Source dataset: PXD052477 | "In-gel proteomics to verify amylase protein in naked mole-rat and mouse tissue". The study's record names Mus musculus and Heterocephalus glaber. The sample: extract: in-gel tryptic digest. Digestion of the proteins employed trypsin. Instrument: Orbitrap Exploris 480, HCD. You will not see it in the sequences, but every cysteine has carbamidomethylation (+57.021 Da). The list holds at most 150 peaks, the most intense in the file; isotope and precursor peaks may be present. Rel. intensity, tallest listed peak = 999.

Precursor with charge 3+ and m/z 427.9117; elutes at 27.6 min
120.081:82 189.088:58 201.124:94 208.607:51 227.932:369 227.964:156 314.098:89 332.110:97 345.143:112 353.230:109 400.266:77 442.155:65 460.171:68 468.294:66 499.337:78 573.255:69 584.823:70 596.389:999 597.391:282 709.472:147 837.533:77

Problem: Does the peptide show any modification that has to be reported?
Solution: No, there is none to report.

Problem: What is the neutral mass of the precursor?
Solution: From (m/z − 1.00728) × 3 we get 1280.713 Da.

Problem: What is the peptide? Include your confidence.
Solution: LDSEQLPVRPK
Match probability: 0.99
Not ruled out: none found

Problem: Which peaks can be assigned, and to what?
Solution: 400.266 = y3, 499.337 = y4, 596.389 = y5, 709.472 = y6, 837.533 = y7, 584.823 = y10^2, 573.255 = b5, 201.124 = a2, 314.098 = DSE-H2O internal, 332.110 = DSE internal, 345.143 = SEQ internal, 353.230 = PVR internal, 460.171 = DSEQ internal, 597.391 = y5+i